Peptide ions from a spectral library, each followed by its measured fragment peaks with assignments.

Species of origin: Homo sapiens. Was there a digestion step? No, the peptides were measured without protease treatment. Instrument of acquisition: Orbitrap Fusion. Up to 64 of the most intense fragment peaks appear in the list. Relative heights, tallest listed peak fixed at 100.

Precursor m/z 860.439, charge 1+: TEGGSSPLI
#1 146.559/6
#2 146.567/4
#3 157.097/6
#4 171.077/4
#5 173.443/8
#6 183.150/63
#7 185.092/12
#8 202.083/4 "int(GGS)"
#9 203.103/14 "a2"
#10 211.145/91
#11 231.098/16 "b2"
#12 243.109/3
#13 245.187/25 "y2"
#14 253.094/5
#15 254.114/8
#16 255.098/6
#17 271.105/8
#18 282.109/3
#19 285.120/5
#20 288.120/7 "b3"
#21 295.104/4
#22 298.177/17 "int(SPL)"
#23 300.119/4
#24 312.193/4
#25 313.115/10
#26 327.131/7 "b4-H2O"
#27 331.125/4 "int(EGGS)"
#28 342.239/100 "y3"
#29 345.141/9 "b4"
#30 349.188/6
#31 354.140/3
#32 368.157/3
#33 369.141/5
#34 382.138/3
#35 386.167/9
#36 396.154/9
#37 400.147/3
#38 411.259/3 "y4-H2O"
#39 414.163/3 "b5-H2O"
#40 421.120/3
#41 429.272/19 "y4"
#42 438.163/7
#43 447.163/3
#44 448.145/3
#45 456.172/3
#46 463.231/6
#47 465.174/19
#48 466.157/6
#49 480.281/7
#50 481.241/5
#51 483.184/31
#52 484.168/3
#53 501.195/9 "b6-H2O"
#54 519.204/3 "b6"
#55 551.243/4
#56 569.258/5
#57 580.234/9
#58 598.248/3 "b7-H2O"
#59 630.347/4 "y7"
#60 675.310/3
#61 693.320/8
#62 711.331/9 "b8-H2O"
#63 729.338/3 "b8"
#64 796.416/3
Posterior probability: 99%

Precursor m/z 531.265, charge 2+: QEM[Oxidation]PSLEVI
#1 102.055/34 "Imm-E"
#2 104.053/12 "Imm-M"
#3 110.071/33
#4 120.081/100
#5 129.102/52
#6 132.102/74 "y1"
#7 136.076/15
#8 154.050/9
#9 173.092/15
#10 173.443/27
#11 183.150/34
#12 187.145/15
#13 189.088/53
#14 201.087/15
#15 201.124/29
#16 211.145/26
#17 213.087/12
#18 215.140/31
#19 217.082/36
#20 231.171/41 "y2"
#21 240.099/17 "b2-H2O"
#22 243.134/18
#23 249.124/31
#24 258.109/20 "b2"
#25 280.166/16
#26 286.113/16
#27 312.193/49
#28 317.995/9
#29 341.146/9 "b3-CH4SO"
#30 344.706/21
#31 355.198/9
#32 387.134/26 "b3-H2O"
#33 388.119/86 "b3-NH3"
#34 405.145/41 "b3"
#35 426.271/9
#36 427.221/43 "int(PSLE)"
#37 486.295/18
#38 541.334/15
#39 553.208/10
#40 554.193/54
#41 556.244/8
#42 571.218/36 "b5-H2O"
#43 574.255/8
#44 589.230/18 "b5"
#45 638.317/8 "b6-CH4SO"
#46 650.372/10
#47 652.372/10
#48 666.296/16
#49 667.281/9
#50 676.368/25
#51 684.306/37 "b6-H2O"
#52 702.314/26 "b6"
#53 702.383/36
#54 720.396/37
#55 746.353/14
#56 749.348/34
#57 757.390/9
#58 767.362/37 "b7-CH4SO"
#59 795.438/11
#60 813.346/56 "b7-H2O"
#61 831.359/42 "b7"
#62 831.441/10
#63 859.437/10
#64 883.366/11
Posterior probability: 99%

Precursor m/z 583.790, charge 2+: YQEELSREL
#1 101.071/2 "Imm-Q"
#2 102.055/2 "Imm-E"
#3 110.071/2
#4 119.049/1
#5 120.081/2
#6 129.102/4
#7 136.076/54 "Imm-Y"
#8 147.044/4
#9 173.440/7
#10 173.449/1
#11 181.061/1
#12 181.097/21
#13 182.082/1
#14 189.087/1
#15 201.087/1
#16 213.087/1
#17 227.114/2
#18 231.098/1 "int(EE-CO)"
#19 237.123/1
#20 240.099/1 "int(QE-H2O)"
#21 241.082/3 "int(EE-H2O)"
#22 243.134/2 "y2-H2O"
#23 258.076/3
#24 258.110/1 "int(QE)"
#25 259.092/1 "int(EE)"
#26 267.101/1
#27 275.103/6 "b2-NH3"
#28 292.130/12 "b2"
#29 317.311/1
#30 317.361/1
#31 317.380/1
#32 331.099/1
#33 342.156/2
#34 370.125/1
#35 400.219/1 "y3-NH3"
#36 417.247/2 "y3"
#37 421.171/1 "b3"
#38 422.486/1
#39 484.247/1
#40 486.267/2 "y4-H2O"
#41 487.251/1 "y4-NH3"
#42 490.227/1
#43 493.252/10 "y8-H2O++"
#44 504.279/18 "y4"
#45 615.310/5
#46 617.364/19 "y5"
#47 633.321/3
#48 726.346/3
#49 728.395/4 "y6-H2O"
#50 744.350/4
#51 746.407/26 "y6"
#52 761.366/1
#53 762.369/8
#54 839.432/2
#55 857.440/14 "y7-H2O"
#56 862.460/1
#57 875.450/100 "y7"
#58 881.367/2
#59 881.499/2
#60 968.468/3
#61 985.502/2 "y8-H2O"
#62 986.481/30 "y8-NH3"
#63 1003.506/9 "y8"
Posterior probability: 99%

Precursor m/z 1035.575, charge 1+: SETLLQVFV
#1 144.937/3
#2 169.984/3
#3 173.437/13
#4 173.447/36
#5 183.113/4
#6 187.145/16
#7 188.090/3
#8 199.181/6
#9 200.140/13
#10 201.124/7
#11 210.124/5
#12 215.139/33
#13 217.083/35 "b2"
#14 225.124/4
#15 227.176/9
#16 228.135/17
#17 229.118/4
#18 231.097/4
#19 233.606/4
#20 242.151/50
#21 247.144/5 "y2-H2O"
#22 249.304/4
#23 265.156/10 "y2"
#24 285.144/5
#25 296.197/5
#26 298.140/4
#27 300.120/100
#28 310.214/6 "int(TLL-H2O)"
#29 317.403/7
#30 318.130/84 "b3"
#31 328.224/14 "int(TLL)"
#32 341.218/10 "int(LQV)"
#33 354.166/9
#34 355.235/21 "int(LLQ)"
#35 368.181/5
#36 372.178/7
#37 375.202/4 "int(QVF)"
#38 385.209/37
#39 386.190/7
#40 395.193/15
#41 403.220/17 "a4"
#42 411.262/5
#43 413.204/92 "b4-H2O"
#44 422.507/8
#45 422.595/4
#46 424.227/5
#47 431.215/47 "b4"
#48 474.271/18 "y4-H2O"
#49 498.293/16
#50 505.983/5
#51 508.277/5
#52 510.222/17
#53 512.278/6
#54 516.303/15 "a5"
#55 526.288/41 "b5-H2O"
#56 541.261/6
#57 544.298/29 "b5"
#58 590.248/5
#59 642.260/6
#60 654.349/14 "b6-H2O"
#61 771.430/9 "b7"
#62 784.790/6
#63 881.547/8
Posterior probability: 99%

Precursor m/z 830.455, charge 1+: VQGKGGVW
#1 140.864/4
#2 173.441/100
#3 186.088/11 "int(QG)"
#4 186.124/63 "int(GK)"
#5 205.098/5 "y1"
#6 211.108/19
#7 214.119/7 "int(GGV)"
#8 225.136/9
#9 228.135/57 "b2"
#10 243.146/6 "int(GKG)"
#11 253.821/6
#12 285.157/25 "b3"
#13 296.173/13
#14 297.157/28
#15 314.184/13 "int(QGK)"
#16 315.874/10
#17 315.935/10
#18 315.956/8
#19 315.976/8
#20 326.259/7
#21 337.923/6
#22 342.215/8 "int(KGGV)"
#23 364.198/11
#24 370.211/14
#25 371.241/24
#26 381.225/13
#27 399.201/10
#28 399.237/55
#29 452.263/9 "b5-H2O"
#30 470.273/13 "b5"
#31 482.276/16
#32 499.304/9 "a6"
#33 504.106/8
#34 509.286/10 "b6-H2O"
#35 510.269/29 "b6-NH3"
#36 527.297/46 "b6"
#37 546.305/33 "y5"
#38 581.343/9
#39 587.547/10
#40 598.370/27 "a7"
#41 603.327/82 "y6"
#42 608.352/12 "b7-H2O"
#43 609.339/10 "b7-NH3"
#44 626.362/59 "b7"
#45 714.359/14 "y7-NH3"
Posterior probability: 99%